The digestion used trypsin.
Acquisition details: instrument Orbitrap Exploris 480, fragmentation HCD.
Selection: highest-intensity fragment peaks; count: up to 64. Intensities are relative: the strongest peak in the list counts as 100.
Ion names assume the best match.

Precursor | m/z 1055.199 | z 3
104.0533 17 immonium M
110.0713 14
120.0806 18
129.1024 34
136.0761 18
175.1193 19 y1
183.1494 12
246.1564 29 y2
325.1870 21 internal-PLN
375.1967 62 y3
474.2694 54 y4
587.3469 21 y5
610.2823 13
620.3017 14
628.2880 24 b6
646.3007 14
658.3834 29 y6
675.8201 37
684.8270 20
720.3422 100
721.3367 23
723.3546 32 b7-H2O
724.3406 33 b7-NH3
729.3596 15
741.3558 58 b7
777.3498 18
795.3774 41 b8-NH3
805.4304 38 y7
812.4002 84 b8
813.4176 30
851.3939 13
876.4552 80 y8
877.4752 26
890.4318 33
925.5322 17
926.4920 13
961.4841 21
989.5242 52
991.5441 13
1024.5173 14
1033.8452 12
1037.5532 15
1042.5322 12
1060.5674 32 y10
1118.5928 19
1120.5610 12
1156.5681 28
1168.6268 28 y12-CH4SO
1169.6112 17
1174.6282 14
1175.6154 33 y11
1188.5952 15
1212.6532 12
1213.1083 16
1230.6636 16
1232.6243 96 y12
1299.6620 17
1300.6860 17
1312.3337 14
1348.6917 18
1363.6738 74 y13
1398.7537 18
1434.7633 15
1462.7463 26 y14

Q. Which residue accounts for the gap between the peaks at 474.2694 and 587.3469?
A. The step is 113.0775; leucine or isoleucine (L/I) has residue mass 113.0841 and matches it.

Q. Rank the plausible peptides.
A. EACPLNLAPTSSTTAMLVMGDALAM(ox)ALVEAR, high

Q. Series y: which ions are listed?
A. y1, y2, y3, y4, y5, y6, y7, y8, y10, y11, y12, y13 and y14.